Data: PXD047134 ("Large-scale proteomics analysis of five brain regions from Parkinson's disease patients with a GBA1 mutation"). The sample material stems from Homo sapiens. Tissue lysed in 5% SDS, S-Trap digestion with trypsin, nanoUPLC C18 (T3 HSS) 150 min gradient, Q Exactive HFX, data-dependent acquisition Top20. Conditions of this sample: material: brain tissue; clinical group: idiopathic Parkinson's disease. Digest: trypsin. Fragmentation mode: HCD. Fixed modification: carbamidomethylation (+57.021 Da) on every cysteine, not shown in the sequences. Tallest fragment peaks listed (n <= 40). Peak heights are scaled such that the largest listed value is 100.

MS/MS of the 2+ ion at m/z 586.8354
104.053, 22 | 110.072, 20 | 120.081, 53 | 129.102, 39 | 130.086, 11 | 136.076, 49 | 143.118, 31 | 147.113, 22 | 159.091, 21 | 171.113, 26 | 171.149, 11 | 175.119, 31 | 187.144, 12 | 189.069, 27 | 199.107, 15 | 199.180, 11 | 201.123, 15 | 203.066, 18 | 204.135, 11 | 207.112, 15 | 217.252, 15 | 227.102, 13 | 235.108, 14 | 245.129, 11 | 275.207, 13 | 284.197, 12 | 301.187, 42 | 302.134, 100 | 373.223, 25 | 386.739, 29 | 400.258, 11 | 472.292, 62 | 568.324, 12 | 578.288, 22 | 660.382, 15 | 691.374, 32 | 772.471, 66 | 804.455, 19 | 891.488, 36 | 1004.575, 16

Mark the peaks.
147.113 -> y1 +K; 204.135 -> y2 +G; 301.187 -> y3 +P; 400.258 -> y4 +V; 772.471 -> y7 +PFK; 386.739 -> y7++; 203.066 -> b2 +SD; 302.134 -> b3 +V; 129.102 -> y1-H2O; 130.086 -> y1-NH3; 373.223 -> int PFK; 472.292 -> int VPFK; 120.081 -> immonium F

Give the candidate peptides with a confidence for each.
SDVVPFKVPGK
Confidence in the match: near certain, 99%

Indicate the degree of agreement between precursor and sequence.
The expected m/z is 586.8373, making the error -3.3 ppm.